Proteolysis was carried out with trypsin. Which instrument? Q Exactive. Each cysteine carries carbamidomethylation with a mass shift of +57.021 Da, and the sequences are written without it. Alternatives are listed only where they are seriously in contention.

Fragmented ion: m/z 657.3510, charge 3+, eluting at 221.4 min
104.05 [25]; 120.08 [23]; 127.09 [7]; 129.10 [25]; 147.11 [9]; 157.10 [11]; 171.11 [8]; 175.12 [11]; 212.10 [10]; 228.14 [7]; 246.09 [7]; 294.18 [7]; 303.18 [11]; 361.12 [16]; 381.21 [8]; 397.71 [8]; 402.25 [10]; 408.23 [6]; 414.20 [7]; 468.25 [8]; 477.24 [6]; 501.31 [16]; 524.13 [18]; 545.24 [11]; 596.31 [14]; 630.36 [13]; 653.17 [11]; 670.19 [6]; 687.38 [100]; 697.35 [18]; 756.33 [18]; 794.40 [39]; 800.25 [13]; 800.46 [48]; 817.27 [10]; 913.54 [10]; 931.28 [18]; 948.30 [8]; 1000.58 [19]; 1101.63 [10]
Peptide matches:
1. MNDIAPNLTSLIGEVVGAR, 0.99
Calculated mass: 1969.0303 Da | Mass error: +0.5 ppm
Ions assigned:
  104.05 Imm-M
  129.10 VG-28 internal
  157.10 VG internal
  171.11 IG internal
  175.12 y1
  212.10 PN internal
  228.14 NL internal
  246.09 b2
  303.18 y3
  361.12 b3
  402.25 y4
  414.20 NDIA internal
  501.31 y5
  545.24 b5
  630.36 y6
  687.38 y7
  756.33 b7
  800.46 y8
  913.54 y9
  1000.58 y10
  1101.63 y11